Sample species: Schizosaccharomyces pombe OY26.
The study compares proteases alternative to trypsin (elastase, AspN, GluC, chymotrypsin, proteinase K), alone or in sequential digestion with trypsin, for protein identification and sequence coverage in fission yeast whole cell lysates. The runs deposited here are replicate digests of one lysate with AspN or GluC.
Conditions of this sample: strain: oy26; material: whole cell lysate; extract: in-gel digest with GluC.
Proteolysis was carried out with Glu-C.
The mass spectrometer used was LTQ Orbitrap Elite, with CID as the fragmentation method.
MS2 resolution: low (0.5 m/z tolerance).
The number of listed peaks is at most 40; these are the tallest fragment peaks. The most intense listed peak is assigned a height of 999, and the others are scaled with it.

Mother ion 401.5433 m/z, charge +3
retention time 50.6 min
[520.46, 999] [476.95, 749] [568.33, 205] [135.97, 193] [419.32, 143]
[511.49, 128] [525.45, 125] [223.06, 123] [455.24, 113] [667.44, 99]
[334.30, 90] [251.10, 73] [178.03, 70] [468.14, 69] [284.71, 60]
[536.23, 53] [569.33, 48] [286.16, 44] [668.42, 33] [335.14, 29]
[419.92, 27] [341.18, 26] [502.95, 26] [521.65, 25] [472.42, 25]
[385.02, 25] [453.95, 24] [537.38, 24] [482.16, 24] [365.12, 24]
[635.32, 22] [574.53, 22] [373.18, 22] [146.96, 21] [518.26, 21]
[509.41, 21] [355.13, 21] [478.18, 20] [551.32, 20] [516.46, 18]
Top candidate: YSDGLVLNHGK [secure, 99%]
Modified residues: none | Intensity explained: 77% | Cleavages seen: 7 of 10 | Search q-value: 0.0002
What each peak is: 223.06: a2; 251.10: b2; 284.71: y5^2; 334.30: y6^2; 341.18: y3; 419.32: y8^2; 455.24: y4; 476.95: y9^2; 511.49: y10-18^2; 518.26: b5-18; 520.46: y10^2; 536.23: b5; 537.38: b5 iso1; 568.33: y5; 569.33: y5 iso1; 635.32: b6; 667.44: y6; 668.42: y6 iso1